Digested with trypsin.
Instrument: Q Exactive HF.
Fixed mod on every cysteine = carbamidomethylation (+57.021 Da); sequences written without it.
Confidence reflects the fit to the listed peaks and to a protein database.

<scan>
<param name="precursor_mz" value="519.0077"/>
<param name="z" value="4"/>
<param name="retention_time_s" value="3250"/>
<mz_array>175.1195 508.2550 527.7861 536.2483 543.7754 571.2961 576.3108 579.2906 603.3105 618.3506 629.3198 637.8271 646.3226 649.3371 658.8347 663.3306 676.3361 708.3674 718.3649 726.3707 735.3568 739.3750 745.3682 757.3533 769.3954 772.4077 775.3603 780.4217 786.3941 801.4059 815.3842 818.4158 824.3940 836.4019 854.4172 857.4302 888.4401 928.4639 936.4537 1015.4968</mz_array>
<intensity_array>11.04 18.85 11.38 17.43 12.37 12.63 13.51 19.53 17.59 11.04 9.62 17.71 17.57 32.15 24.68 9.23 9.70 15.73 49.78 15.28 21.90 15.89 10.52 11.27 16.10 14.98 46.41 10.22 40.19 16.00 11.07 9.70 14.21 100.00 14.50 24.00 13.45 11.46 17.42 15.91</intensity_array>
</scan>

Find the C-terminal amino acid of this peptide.
That is arginine (R).

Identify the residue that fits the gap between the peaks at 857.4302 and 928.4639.
The gap amounts to 71.0337; the matching residue is alanine (A) at residue mass 71.0371.

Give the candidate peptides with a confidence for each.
{"KKNDEEATAASAAHLTEMR": 0.99}

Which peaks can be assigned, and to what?
mz,ion
175.12,y1
536.25,y4
649.34,y5
786.39,y6
857.43,y7
928.46,y8
1015.50,y9
508.26,y9++
543.78,y10++
579.29,y11++
815.38,b7
769.40,b15++

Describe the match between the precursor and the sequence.
+2.9 ppm, based on a calculated m/z of 519.0062.

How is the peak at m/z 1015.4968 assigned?
That peak, m/z 1015.4968, is y9: the last 9 residues (SAAHLTEMR), charge 1+.

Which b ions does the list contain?
b7 and b15.